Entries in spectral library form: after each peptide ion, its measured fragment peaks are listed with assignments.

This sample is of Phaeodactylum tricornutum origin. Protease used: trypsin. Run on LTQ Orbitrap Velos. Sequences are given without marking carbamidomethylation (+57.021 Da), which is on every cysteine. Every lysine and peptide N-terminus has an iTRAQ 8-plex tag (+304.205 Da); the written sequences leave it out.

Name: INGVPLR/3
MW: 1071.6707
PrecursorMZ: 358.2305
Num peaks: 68
110.072 4
123.081 1
129.102 2
139.087 2
141.094 3
143.101 2
145.102 4
147.109 2
149.117 2
152.609 3
153.108 26
157.097 30
158.081 6
159.104 4
160.088 5
161.112 4
162.094 3
163.097 4
163.110 2
170.118 3
172.071 2
175.119 14 y1+
181.083 2
183.081 4
183.113 4
183.149 3
184.133 100
193.132 4 y3++
201.184 5
203.184 1
205.190 2
219.194 3
221.193 2
223.200 2
226.087 1
226.119 3
227.175 4
228.137 2
239.103 7
256.129 15
258.217 2
268.995 2
269.138 2
271.176 2 y5++
274.186 1
288.203 4 y2+
295.182 2
305.209 9
314.156 1
322.234 2
328.186 2
340.225 5
341.222 2
367.248 2
368.229 5 y3-NH3+
376.249 2
385.256 37 y3+
390.299 2 a1+
418.293 13 b1+
428.261 5
451.317 7
530.376 2
532.333 2 b2+
541.344 5 y5+
589.357 12 b3+
620.334 1
638.350 1 y6-NH3+
655.387 7 y6+
Posterior probability: 99%

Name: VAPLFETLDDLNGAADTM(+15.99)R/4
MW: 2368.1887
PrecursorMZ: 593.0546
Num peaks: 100
102.055 14 E immonium
136.076 18
153.109 7
159.092 5
175.119 7 y1+
183.149 6
187.106 4
187.144 11
201.122 4
201.183 7
211.144 5
213.087 4
213.124 6
215.139 9
219.194 14
221.194 7
223.201 5
229.119 9
245.077 4
249.123 5
259.091 4
277.118 10
281.186 6
286.688 23
290.191 6
305.209 14
330.167 5 internal-TLD
344.142 8 internal-LDD
359.203 7 y3-CH4SO+
360.157 5 y7-H2O++
374.231 5
382.723 5
392.241 9
404.279 37 b1+
416.764 5
418.294 7
423.202 20 y3+
435.236 5
445.193 8 internal-TLDD
450.317 4
451.316 56
473.299 5
474.230 9 y4-CH4SO+
475.316 100 b2+
486.260 4
487.256 5 internal-PLFE
491.310 28
508.332 5
511.838 6
522.803 4
531.804 5
538.229 29 y4+
538.350 4
545.267 24 y5-CH4SO+
548.364 4
550.266 13
552.370 6
560.390 5
561.376 16
562.344 15
564.415 4
579.376 23
580.369 5
604.396 11
609.265 52 y5+
617.922 6
657.463 4 a4+
663.343 9
673.327 12 y7-CH4SO+
675.430 45
680.304 11 y6+
685.451 67 b4+
694.370 9
724.960 11
725.474 8
727.409 7
733.434 4
737.326 25 y7+
753.432 6
753.934 7
787.369 9 y8-CH4SO+
791.404 13
818.001 13
832.520 20 b5+
834.343 7 y8-NH3+
839.459 5
848.465 19
851.365 18 y8+
853.490 9
854.002 8
920.466 4
931.439 7
947.547 6
961.563 11 b6+
1007.529 5
1044.604 6 b7-H2O+
1062.614 6 b7+
1063.582 5
1108.038 4
1195.509 5
Posterior probability: 99%

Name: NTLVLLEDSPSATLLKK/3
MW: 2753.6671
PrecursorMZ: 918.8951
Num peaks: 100
110.072 6
139.087 8
141.094 14
143.100 22
145.109 24
147.110 15
149.116 8
157.097 6 internal-SP-CO
159.104 9
161.110 7
163.110 5
175.119 6
185.093 7 internal-SP
201.184 46
203.183 28
205.190 17
219.194 69
221.194 34
223.202 19
305.210 31 cleaved tag
339.167 6
358.161 8 internal-LED
366.729 20
419.253 52 b1+
423.273 18
428.251 8
442.308 6 y2++
450.313 6
451.315 75 y1+
471.250 6
479.812 9
492.305 5 a2+
498.853 7 y3++
520.301 32 b2+
555.382 6
605.394 10 a3+
605.920 12 y5++
624.378 7
633.384 56 b3+
641.433 9 y6++
680.889 6
716.409 7
731.463 6
732.453 100 b4+
733.470 57 y8++
776.499 6
776.995 46 y9++
789.924 12
834.513 13 y10++
835.499 6
844.544 6
845.537 85 b5+
883.614 31 y2+
886.030 7
886.541 9
887.508 11
899.029 9 y11++
907.550 7
912.892 22 p-H2O+++
955.567 16 y12++
958.618 42 b6+
992.638 6
996.696 29 y3+
1012.112 24 y13++
1013.095 6
1015.653 6
1021.541 5
1061.648 14 y14++
1087.664 22 b7+
1109.773 12 y4+
1118.209 7
1152.679 19 b16++
1169.219 12
1202.688 51 b8+
1210.835 18 y5+
1216.736 6
1217.232 17
1225.243 9
1225.732 86
1236.664 8
1245.778 6
1247.775 9
1248.772 14
1260.741 6
1267.230 7
1267.754 13
1268.231 14
1268.745 26
1271.710 11 b9-H2O+
1289.725 39 b9+
1295.246 6
1296.290 10
1297.798 10
1304.277 9
1307.273 8
1308.297 6
1368.901 8 y7+
1449.849 6
1465.963 22 y8+
1553.970 8
Posterior probability: 99%